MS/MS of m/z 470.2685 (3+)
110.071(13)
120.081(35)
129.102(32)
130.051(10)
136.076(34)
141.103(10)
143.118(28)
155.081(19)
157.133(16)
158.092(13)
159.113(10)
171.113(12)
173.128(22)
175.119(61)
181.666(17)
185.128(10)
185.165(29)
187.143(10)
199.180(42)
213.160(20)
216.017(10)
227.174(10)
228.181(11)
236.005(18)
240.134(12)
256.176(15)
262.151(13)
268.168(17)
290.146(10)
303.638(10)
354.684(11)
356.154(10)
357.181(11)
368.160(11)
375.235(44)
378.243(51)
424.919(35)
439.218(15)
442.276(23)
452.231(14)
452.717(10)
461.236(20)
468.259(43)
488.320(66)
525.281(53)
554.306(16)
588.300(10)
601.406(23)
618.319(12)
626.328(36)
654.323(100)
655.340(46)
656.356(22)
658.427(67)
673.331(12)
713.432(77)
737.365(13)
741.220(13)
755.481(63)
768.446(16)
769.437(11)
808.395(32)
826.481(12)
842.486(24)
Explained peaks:
654.323,b(6)
658.427,y(6)
488.320,y(4)
755.481,y(7)
175.119,y(1)
525.281,b(5)
378.243,y(7)^2+
375.235,y(3)
468.259,b(4)
199.180,internal LL-CO
626.328,a(6)
120.081,b(2)-NH3^2+
808.395,b(8)
143.118,internal GL-CO
601.406,y(5)
155.081,internal PG
268.168,internal PGL
256.176,b(2)
262.151,y(2)
158.092,y(1)-NH3
171.113,internal GL
228.181,a(2)
227.174,internal LL
First choice: RVPDGEPGLLLSR
Probability correct: 99%
PTMs: none | Calculated mass: 1407.7834 Da | Mass error: +0.2 ppm | Bonds covered: 10 of 12 | From protein: Medium/long-chain-fatty-acid--CoA ligase FadD6 (fadD6, O05307) | Residues: 394-406 | Observed mass: 1407.784 Da | Order not shown by the fragments: R1-V2, P3-D4

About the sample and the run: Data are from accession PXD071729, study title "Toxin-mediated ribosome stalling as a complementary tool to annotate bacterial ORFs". Source organism: Mycobacterium tuberculosis H37Rv. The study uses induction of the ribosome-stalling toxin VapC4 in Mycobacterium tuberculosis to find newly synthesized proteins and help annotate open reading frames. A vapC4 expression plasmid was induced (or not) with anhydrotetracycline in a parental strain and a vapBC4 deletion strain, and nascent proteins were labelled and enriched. Proteins were cut into peptides with trypsin. Instrument for these spectra: Orbitrap Eclipse.